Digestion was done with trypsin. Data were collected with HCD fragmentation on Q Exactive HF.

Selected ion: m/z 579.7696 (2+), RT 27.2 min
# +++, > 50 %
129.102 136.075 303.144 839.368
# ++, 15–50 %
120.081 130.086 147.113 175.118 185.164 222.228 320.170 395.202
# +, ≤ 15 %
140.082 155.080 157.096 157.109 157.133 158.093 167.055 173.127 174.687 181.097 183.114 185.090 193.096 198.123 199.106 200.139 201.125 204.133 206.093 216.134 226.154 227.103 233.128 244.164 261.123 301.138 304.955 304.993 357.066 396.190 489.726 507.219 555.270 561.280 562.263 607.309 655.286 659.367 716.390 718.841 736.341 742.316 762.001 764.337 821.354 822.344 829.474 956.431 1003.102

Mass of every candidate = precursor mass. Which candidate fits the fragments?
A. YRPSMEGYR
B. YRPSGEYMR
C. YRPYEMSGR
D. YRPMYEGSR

The answer is A.

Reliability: high, 99%
Fragment annotation: 136.08 is Imm-Y | 157.10 is PS-CO internal | 157.11 is y1-H2O | 158.09 is y1-NH3 | 175.12 is y1 | 185.09 is PS internal | 303.14 is b2-NH3 | 320.17 is b2 | 395.20 is y3 | 489.73 is y8-NH3++ | 507.22 is y4-NH3 | 655.29 is y5 | 736.34 is a6 | 742.32 is y6 | 764.34 is b6 | 821.35 is b7 | 822.34 is y7-NH3 | 839.37 is y7